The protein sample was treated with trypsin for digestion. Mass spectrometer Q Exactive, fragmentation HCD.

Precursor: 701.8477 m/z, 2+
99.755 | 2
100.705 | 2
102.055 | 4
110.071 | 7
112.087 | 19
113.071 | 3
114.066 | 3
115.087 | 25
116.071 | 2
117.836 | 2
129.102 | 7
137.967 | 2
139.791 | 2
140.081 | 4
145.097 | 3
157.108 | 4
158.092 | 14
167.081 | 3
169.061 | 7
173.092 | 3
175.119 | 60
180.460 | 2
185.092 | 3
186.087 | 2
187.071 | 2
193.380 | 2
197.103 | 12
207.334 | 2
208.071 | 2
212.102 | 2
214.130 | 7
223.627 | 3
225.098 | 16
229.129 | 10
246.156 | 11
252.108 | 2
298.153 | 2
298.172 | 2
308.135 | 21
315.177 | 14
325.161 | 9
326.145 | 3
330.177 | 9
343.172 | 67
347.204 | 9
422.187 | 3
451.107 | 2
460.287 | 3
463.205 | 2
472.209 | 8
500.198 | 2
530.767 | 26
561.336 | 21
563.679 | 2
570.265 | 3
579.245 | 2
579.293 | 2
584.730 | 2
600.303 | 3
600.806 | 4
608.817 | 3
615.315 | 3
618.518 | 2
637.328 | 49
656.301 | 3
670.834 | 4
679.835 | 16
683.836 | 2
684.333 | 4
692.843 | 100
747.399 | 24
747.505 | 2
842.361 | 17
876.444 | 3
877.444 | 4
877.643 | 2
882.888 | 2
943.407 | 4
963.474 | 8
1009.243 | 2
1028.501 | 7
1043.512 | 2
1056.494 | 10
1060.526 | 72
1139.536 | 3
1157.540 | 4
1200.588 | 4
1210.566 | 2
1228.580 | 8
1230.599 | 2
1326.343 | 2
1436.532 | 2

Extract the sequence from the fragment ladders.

With m/z 701.8477 and charge 2+, the precursor has a neutral mass of 1401.681 Da.

In the y series, reading runs from the C-terminus and begins at water plus a proton (19.018):
y1 175.119: +156.101 = R
y2 246.156: +71.037 = A
y3 347.204: +101.048 = T
y4 460.287: +113.083 = L/I
y5 561.336: +101.049 = T
y 747.399: +186.063 = maybe W, or A + D, or E + G; order not shown
y 876.444: +129.045 = E
y 963.474: +87.030 = S
y 1060.526: +97.052 = P
MH+ exceeds the last y ion by 342.16, corresponding to maybe R + W; order not shown

Stepping through the b ions from the N-terminus, beginning from a proton (1.007):
b 187.071: +186.064 = maybe W, or A + D, or E + G; order not shown
b 343.172: +156.101 = R
b 656.301: +313.129 = a stretch that the mass alone does not identify
b 842.361: +186.060 = maybe W, or A + D, or E + G; order not shown
b 943.407: +101.046 = T
b 1056.494: +113.087 = L/I
b 1157.540: +101.046 = T
b 1228.580: +71.040 = A
End of the b ladder to MH+ - H2O: 156.10 = R

What the steps support is [gap 186.064]RPSE[gap 186.060]TLTAR; they leave the rest open. L is written for L/I.

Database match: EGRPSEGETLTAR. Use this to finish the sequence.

The gap of 186.064 is EG, calculated 186.064.
The gap of 186.060 is GE, calculated 186.064.
Whole peptide: calculated 1401.685 Da, measured 1401.681.

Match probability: 99%
Annotation: 102.055 a1, 112.087 imm(R-NH3), 145.097 int TA-CO, 157.108 y1-H2O, 158.092 y1-NH3, 167.081 int PS-H2O, 169.061 b2-H2O, 173.092 int TA, 175.119 y1, 185.092 int PS, 187.071 b2, 214.130 int GR, 229.129 y2-NH3, 246.156 y2, 315.177 a3, 325.161 b3-H2O, 326.145 b3-NH3, 330.177 y3-NH3, 343.172 b3, 347.204 y3, 460.287 y4, 463.205 b9-H2O^2+, 472.209 b9^2+, 500.198 int PSEGE, 530.767 y10^2+, 561.336 y5, 570.265 b11-H2O^2+, 600.303 y11-NH3^2+, 600.806 y11-NH3^2+ isotope, 608.817 y11^2+, 637.328 y12^2+, 656.301 b6, 692.843 parent-H2O^2+, 747.399 y7, 842.361 b8, 876.444 y8, 943.407 b9, 963.474 y9, 1028.501 a10, 1056.494 b10, 1060.526 y10, 1139.536 b11-H2O, 1157.540 b11, 1200.588 a12, 1210.566 b12-H2O, 1228.580 b12